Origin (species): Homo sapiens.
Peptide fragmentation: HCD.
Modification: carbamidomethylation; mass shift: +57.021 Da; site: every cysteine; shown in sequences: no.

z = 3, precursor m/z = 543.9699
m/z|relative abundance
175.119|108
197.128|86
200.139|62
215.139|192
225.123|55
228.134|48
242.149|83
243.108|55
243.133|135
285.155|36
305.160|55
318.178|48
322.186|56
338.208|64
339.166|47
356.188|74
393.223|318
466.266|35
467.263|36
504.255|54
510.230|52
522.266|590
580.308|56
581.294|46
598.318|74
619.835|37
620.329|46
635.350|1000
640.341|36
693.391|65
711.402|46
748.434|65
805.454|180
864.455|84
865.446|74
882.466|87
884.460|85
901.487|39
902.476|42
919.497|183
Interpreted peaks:
175.119 y1
322.186 y2
393.223 y3
522.266 y4
635.350 y5
318.178 y5(2+)
748.434 y6
805.454 y7
919.497 y8
243.133 b2
598.318 b5
711.402 b6
882.466 b8
305.160 y2-17
504.255 y4-18
901.487 y8-18
902.476 y8-17
225.123 b2-18
338.208 b3-18
466.266 b4-18
580.308 b5-18
581.294 b5-17
693.391 b6-18
864.455 b8-18
865.446 b8-17
215.139 a2
200.139 int. NI-28
228.134 int. NI
242.149 int. LQ
243.108 int. QN
285.155 int. ING
First choice: Q(+0.98)LLQNINGIIEAFR, probability 50%; alternatively QLLQN(+0.98)INGIIEAFR, probability 25%; alternatively QLLQ(+0.98)NINGIIEAFR, probability 20%
The site of the modification is ambiguous.